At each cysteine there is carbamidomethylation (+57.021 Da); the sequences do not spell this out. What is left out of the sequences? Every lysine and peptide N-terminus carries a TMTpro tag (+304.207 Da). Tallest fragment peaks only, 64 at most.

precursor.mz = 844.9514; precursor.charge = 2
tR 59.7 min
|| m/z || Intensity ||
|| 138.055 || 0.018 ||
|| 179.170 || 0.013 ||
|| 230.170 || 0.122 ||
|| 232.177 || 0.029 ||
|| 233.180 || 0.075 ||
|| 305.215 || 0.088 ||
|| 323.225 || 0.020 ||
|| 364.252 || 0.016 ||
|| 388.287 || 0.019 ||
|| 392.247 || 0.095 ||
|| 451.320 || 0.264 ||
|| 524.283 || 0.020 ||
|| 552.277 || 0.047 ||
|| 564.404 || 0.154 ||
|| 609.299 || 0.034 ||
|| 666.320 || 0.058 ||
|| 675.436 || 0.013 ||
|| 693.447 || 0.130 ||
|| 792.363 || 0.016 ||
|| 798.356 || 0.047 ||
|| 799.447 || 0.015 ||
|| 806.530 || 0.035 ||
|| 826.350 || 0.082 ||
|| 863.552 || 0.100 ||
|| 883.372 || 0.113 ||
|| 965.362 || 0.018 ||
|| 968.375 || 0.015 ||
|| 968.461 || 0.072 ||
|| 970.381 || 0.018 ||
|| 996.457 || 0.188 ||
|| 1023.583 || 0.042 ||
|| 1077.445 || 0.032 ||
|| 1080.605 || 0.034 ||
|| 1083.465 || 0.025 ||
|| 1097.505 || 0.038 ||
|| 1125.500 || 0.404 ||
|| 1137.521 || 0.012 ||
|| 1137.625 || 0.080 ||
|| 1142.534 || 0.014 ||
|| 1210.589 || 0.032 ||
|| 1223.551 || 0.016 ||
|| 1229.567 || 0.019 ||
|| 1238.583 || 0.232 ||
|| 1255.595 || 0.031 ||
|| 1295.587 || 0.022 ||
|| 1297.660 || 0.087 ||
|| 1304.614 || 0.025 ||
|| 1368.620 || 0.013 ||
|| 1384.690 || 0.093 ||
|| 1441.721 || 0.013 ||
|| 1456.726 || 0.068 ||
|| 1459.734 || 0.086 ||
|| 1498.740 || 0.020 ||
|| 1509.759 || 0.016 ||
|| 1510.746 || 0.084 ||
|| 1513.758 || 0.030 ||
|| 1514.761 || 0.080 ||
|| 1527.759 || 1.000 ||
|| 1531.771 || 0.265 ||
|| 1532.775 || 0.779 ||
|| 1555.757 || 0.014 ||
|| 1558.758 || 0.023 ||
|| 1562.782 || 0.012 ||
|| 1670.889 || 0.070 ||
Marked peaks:
tag ion: 305.215
a_1: 364.252
b_1: 392.247
y_1: 451.320
a_2: 524.283
b_2: 552.277
y_2: 564.404
b_3: 609.299
b_4: 666.320
y_3-H2O: 675.436
y_3: 693.447
a_5: 798.356
y_4: 806.530
b_5: 826.350
y_5: 863.552
b_6: 883.372
a_7: 968.461
b_7: 996.457
y_6: 1023.583
y_7: 1080.605
a_8: 1097.505
b_8: 1125.500
y_8: 1137.625
a_9: 1210.589
b_9: 1238.583
y_9: 1297.660
Candidate sequences:
#1 SCGGCGLEIK - 99%
Calculated mass: 1687.8883 Da; Error: -0.0 ppm; Intensity explained: 44%; Cleavages seen: 9 of 9; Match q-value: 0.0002; Observed mass: 1687.888 Da

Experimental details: The material is from Rattus norvegicus. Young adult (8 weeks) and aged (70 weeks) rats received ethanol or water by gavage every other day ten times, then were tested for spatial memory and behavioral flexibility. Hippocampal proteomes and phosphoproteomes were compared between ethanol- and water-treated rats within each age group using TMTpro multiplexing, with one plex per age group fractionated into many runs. Conditions of this sample: material: hippocampus; time: young adult (8 weeks old at start); tmt mix: ethanol gavage and water gavage rats; fraction: 2. Digestion of the proteins employed trypsin. Instrument used: Q Exactive HF.